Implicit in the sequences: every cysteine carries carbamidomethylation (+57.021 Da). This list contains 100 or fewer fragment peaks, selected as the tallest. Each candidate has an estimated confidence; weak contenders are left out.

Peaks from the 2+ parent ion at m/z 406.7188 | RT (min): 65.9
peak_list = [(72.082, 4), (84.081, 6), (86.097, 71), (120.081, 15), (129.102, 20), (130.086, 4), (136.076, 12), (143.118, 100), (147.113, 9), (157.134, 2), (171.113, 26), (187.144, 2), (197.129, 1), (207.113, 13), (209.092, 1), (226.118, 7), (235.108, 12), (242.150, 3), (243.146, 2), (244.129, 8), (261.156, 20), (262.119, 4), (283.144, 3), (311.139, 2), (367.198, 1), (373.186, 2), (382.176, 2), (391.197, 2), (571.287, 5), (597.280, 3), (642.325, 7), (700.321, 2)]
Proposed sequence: GLAYFNK (prob. 95%)
Precursor mass error: +0.3 ppm | Share of listed intensity explained: 93% | From protein: ATP synthase subunit a, chloroplastic (atpI, Q2PMT1) | Location: 157-163 | Taxon: Glycine max | Measured neutral mass: 811.423 Da
Peak assignments: 143.118: a2 | 86.097: L/I immonium | 171.113: b2 | 261.156: y2 | 129.102: y1-H2O | 120.081: F immonium | 207.113: internal AY-CO | 136.076: Y immonium | 235.108: internal AY | 147.113: y1 | 244.129: y2-NH3 | 642.325: y5 | 84.081: K-NH3 immonium | 571.287: y4 | 262.119: internal FN | 130.086: y1-NH3 | 283.144: internal YF-CO | 242.150: b3 | 311.139: internal YF | 382.176: internal AYF | 243.146: y2-H2O | 391.197: y3-NH3

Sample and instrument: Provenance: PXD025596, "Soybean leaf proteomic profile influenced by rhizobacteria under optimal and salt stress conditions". Derived from Glycine max. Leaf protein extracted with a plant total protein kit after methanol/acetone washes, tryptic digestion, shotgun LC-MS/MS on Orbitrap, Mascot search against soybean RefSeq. The sample: material: leaf; setting: growth chamber, vermiculite; time: 28 days after planting. Digested with trypsin. Spectra were acquired on Q Exactive HF.